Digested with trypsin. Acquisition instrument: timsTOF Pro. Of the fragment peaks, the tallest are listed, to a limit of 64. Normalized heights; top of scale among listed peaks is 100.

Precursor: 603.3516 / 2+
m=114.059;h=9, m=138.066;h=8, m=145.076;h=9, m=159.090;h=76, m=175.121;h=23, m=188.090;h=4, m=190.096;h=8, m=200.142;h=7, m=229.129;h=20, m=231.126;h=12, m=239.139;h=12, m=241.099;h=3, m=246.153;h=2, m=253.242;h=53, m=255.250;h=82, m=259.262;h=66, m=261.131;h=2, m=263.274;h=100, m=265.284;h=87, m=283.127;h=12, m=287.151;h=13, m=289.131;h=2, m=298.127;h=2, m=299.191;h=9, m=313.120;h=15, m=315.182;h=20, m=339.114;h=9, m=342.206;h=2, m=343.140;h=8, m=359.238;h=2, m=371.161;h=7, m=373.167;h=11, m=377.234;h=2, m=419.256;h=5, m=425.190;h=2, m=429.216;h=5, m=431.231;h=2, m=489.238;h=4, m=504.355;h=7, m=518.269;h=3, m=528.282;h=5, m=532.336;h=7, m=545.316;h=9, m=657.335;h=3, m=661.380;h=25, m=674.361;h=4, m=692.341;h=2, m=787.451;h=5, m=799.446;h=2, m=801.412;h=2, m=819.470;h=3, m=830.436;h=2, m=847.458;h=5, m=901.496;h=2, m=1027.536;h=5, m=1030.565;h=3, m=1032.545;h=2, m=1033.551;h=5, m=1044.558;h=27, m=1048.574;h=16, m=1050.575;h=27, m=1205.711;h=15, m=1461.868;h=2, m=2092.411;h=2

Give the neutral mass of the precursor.
With 1.00728 as the proton mass, (m/z − 1.00728) × 2 = 1204.689 Da.

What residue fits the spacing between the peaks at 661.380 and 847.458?
The two peaks differ by 186.078; this matches tryptophan (W), residue mass 186.079.

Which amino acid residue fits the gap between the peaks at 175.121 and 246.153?
They sit 71.032 apart, and that matches alanine (A) (residue mass 71.037).

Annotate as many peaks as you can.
{"immonium W": 159.09, "y1": 175.12, "y2-NH3": 229.13, "y2": 246.15, "y3-NH3": 342.21, "y3": 359.24, "b1": 419.26, "a2": 504.36, "y4-NH3": 528.28, "b2": 532.34, "y4": 545.32, "y5-NH3": 657.34, "b3": 661.38, "y5": 674.36, "y6": 787.45, "b4-NH3": 830.44, "b4": 847.46}

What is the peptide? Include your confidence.
(tmtpro)-NLEWLAR (confidence 0.99)

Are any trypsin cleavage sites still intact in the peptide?
There are none.

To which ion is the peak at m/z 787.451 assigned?
mz=787.451; ion=y6; description=the last 6 residues (LEWLAR), charge 1+